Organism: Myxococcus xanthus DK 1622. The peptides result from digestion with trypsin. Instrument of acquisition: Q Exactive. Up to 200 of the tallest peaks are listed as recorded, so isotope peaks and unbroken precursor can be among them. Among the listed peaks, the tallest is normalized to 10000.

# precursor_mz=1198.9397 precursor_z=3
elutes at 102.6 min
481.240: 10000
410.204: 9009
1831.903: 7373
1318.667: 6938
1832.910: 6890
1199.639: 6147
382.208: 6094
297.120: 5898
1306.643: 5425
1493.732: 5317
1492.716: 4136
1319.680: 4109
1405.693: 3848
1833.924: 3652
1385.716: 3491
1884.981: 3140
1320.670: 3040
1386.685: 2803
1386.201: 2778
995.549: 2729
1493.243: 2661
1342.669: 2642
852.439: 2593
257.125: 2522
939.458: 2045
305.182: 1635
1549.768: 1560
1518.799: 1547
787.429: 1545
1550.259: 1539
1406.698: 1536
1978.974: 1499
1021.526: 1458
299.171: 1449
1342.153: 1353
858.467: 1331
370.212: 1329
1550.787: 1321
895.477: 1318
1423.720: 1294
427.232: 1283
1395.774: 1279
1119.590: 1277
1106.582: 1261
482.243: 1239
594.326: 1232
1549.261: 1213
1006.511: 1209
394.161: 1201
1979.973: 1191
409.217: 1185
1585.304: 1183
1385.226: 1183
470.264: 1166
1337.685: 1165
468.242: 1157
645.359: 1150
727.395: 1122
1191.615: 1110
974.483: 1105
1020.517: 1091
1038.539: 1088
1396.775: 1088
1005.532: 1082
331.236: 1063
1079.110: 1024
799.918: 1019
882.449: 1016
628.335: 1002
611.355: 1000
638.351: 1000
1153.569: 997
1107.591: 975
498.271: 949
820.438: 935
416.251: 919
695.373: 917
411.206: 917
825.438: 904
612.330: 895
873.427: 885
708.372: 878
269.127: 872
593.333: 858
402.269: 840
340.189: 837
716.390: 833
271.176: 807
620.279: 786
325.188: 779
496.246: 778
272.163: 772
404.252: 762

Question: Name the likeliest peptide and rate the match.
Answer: QGAGLALDVSPSQLHAAFPELSSPDTFAAANEALAK (0.99)

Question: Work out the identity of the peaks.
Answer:
mz,ion
257.125,b3
297.120,b4-17
299.171,int GAGL
331.236,y3
340.189,int PEL
402.269,y4
409.217,b5-18
410.204,b5-17
411.206,b5-17 iso1
427.232,b5
481.240,b6-17
482.243,b6-17 iso1
498.271,b6
593.333,b7-18
594.326,b7-17
611.355,b7
628.335,y6-17
645.359,y6
708.372,b8-18
716.390,y7
787.429,y8
799.918,b17-18(2+)
825.438,b9
858.467,y9
882.449,b18(2+)
1005.532,y10
1106.582,y11
1107.591,y11 iso1
1318.667,y13
1319.680,y13 iso1
1337.685,b14
1342.153,y26(2+)
1405.693,y14
1406.698,y14 iso1
1492.716,y15
1493.732,y15 iso1
1549.261,y30(2+)
1549.768,y30(2+) iso1
1550.259,y30(2+) iso2
1831.903,y18
1832.910,y18 iso1
1833.924,y18 iso2
1978.974,y19
1979.973,y19 iso1

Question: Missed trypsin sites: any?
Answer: None were missed.

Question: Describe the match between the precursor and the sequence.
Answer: The deviation from the calculated m/z of 1198.9407 is -0.8 ppm.